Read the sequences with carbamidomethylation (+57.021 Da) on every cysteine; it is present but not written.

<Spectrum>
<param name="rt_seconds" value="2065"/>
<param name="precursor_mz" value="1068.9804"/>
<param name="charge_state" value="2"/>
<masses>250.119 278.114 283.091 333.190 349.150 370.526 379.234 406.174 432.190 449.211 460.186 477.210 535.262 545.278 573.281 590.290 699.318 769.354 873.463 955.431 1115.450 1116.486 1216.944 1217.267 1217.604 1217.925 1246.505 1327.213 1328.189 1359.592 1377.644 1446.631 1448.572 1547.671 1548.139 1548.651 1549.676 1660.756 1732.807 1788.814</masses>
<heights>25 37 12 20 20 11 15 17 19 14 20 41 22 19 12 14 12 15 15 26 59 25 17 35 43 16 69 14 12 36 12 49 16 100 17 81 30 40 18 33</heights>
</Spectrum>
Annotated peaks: y3 = 333.190, y5 = 535.262, y9 = 955.431, y10 = 1115.450, y11 = 1246.505, y12 = 1359.592, y13 = 1446.631, y14 = 1547.671, y15 = 1660.756, y17 = 1788.814, b2 = 278.114, b3 = 349.150, b4 = 406.174, b5 = 477.210, b6 = 590.290, b5-17 = 460.186, a2 = 250.119
Suggested sequence: NYAGAITSLMCGEAYAMSAR
Certainty: near certain
Elemental formula: C89H141N25O30S3
Precursor error: +1.1 ppm
Bond coverage: 12 of 19
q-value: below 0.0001
Protein match: Vitamin B12-dependent ribonucleotide reductase (MXAN_2925, Q1D887)
Position in protein: 464-483
Precursor neutral mass: 2135.946 Da
Order not fixed by the main ion series: N1-Y2, G12-Y15, A16-M17, S18-R20

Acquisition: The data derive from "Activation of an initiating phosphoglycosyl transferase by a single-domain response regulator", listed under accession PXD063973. Biological source: Myxococcus xanthus DK 1622. Conditions of this sample: strain: DK1622 background; material: cells. The protease here was trypsin. MS instrument: Orbitrap Exploris 480 | fragmentation: HCD.